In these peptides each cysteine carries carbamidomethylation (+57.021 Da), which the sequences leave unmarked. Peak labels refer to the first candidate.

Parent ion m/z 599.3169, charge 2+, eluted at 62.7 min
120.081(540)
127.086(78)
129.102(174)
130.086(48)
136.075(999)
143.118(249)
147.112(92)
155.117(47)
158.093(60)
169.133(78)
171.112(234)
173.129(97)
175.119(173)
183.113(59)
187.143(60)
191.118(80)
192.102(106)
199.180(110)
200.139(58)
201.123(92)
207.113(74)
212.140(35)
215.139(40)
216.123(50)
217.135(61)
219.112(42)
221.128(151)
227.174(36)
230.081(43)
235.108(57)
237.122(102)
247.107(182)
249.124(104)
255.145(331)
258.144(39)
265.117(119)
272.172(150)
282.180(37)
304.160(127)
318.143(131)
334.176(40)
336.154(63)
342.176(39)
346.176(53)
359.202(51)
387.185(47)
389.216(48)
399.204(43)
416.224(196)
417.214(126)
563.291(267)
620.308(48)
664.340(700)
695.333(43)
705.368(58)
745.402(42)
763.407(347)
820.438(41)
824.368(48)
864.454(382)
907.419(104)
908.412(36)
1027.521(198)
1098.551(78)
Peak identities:
120.081: immonium F
136.075: immonium Y
143.118: a2+
158.093: y1-NH3+
171.112: b2+
173.129: internal TV-CO
175.119: y1+
183.113: internal TV-H2O
201.123: internal TV
207.113: internal AY-CO
221.128: internal TF-CO
235.108: internal AY
237.122: internal YT-CO
247.107: internal YT-H2O
249.124: internal TF
255.145: y2-NH3+
265.117: internal YT
272.172: y2+
318.143: internal AYT-H2O
334.176: b3+
336.154: internal AYT
342.176: y3-NH3+
359.202: y3+
416.224: y4+
417.214: b4-H2O+
563.291: y5+
664.340: y6+
745.402: y7-H2O+
763.407: y7+
864.454: y8+
1027.521: y9+
1098.551: y10+
Sequence: VAYTVTFGSPR - 0.99
Formula: C55H84N14O16
Mass error: +0.2 ppm
Explained intensity: 76%
Bonds covered: 10 of 10
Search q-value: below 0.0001
Species: Proteus mirabilis
Residues whose order the peaks leave open: none

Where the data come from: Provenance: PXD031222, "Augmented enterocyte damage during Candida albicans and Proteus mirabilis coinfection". Organisms in this study: Candida albicans and Proteus mirabilis HI4320. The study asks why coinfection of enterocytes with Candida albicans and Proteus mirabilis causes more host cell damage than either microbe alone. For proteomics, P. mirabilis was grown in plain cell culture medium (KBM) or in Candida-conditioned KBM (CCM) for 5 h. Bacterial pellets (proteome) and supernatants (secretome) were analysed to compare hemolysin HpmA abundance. Experimental condition: strain: HI4320; medium: KBM cell culture medium; treatment: none (unconditioned medium); time: 5 h. Digested with trypsin. MS/MS acquired on Q Exactive HF.